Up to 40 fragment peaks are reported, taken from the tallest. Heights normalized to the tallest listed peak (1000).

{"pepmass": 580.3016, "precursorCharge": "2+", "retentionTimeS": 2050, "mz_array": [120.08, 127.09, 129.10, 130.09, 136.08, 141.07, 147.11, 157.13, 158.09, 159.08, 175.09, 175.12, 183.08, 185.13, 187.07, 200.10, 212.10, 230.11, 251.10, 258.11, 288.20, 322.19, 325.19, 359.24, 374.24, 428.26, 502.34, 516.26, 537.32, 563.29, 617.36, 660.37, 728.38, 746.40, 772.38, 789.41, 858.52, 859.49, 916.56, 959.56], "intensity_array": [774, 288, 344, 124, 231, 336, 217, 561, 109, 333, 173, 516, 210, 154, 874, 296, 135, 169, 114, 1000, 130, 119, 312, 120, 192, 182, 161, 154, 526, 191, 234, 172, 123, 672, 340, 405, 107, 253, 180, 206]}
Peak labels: 147.11 -> y(1)+ +K | 374.24 -> y(3)+ +NI | 660.37 -> y(5)+ +DK(+43.01) | 789.41 -> y(6)+ +E | 187.07 -> b(2)+ +AD | 258.11 -> b(3)+ +A | 129.10 -> y(1)-H2O+ | 130.09 -> y(1)-NH3+ | 772.38 -> y(6)-NH3+ | 159.08 -> a(2)+ | 230.11 -> a(3)+
Peptide: ADAIEDK(+43.01)NIK, moderate

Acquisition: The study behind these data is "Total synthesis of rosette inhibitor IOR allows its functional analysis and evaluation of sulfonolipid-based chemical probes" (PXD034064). The digestion used trypsin.